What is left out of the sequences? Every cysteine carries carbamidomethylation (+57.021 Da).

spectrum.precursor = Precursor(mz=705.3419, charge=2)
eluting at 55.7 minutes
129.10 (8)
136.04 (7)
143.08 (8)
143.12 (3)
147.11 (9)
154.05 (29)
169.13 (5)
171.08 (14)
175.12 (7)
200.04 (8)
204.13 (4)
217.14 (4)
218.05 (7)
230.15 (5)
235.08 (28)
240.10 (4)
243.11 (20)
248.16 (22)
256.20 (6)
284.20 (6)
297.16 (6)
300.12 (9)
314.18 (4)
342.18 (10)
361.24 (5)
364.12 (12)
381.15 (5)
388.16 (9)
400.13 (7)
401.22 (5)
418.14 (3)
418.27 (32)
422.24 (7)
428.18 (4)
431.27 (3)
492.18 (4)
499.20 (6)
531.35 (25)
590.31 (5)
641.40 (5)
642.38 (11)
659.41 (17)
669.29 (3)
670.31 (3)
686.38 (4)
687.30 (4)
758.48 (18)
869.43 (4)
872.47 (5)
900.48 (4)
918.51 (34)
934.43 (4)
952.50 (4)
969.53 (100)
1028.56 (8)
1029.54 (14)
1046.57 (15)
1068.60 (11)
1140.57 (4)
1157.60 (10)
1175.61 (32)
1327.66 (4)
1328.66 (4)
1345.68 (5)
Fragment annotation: 147.11 = y1 +K | 248.16 = y2 +T | 361.24 = y3 +L | 418.27 = y4 +G | 531.35 = y5 +L | 659.41 = y6 +Q | 758.48 = y7 +V | 918.51 = y8 +C | 1046.57 = y9 +Q | 1175.61 = y10 +E | 235.08 = b2 +SM[Oxidation] | 364.12 = b3 +E | 492.18 = b4 +Q | 129.10 = y1-H2O | 230.15 = y2-H2O | 641.40 = y6-H2O | 642.38 = y6-NH3 | 1028.56 = y9-H2O | 1029.54 = y9-NH3 | 1157.60 = y10-H2O | 171.08 = b2-CH4SO | 300.12 = b3-CH4SO | 428.18 = b4-CH4SO | 284.20 = internal LGL | 388.16 = internal QCV | 400.13 = internal EQC-H2O | 418.14 = internal EQC
ID: SM[Oxidation]EQCVQLGLTK
Estimated confidence: 99%
Explained intensity: 53%
Order not fixed by the main ion series: S1-M2
Probably mixed in: GGQVVPGYGHAVLR, charge 2, m/z 705.39; its peaks: 175.12 = y1 | 243.11 = b3 | 342.18 = b4 | 872.47 = y8 | 969.53 = y9 | 1068.60 = y10

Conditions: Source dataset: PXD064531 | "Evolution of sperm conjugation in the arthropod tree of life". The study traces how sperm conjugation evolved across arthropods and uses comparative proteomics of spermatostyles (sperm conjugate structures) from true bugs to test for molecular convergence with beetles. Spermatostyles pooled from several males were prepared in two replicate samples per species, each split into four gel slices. Sample details: organism: Cuerna striata; material: spermatostyles (pooled from several males); extract: SDS-PAGE gel slice, in-gel tryptic digest; fraction: gel slice 4. Digestion of the proteins employed trypsin. Instrument: Orbitrap Fusion Lumos.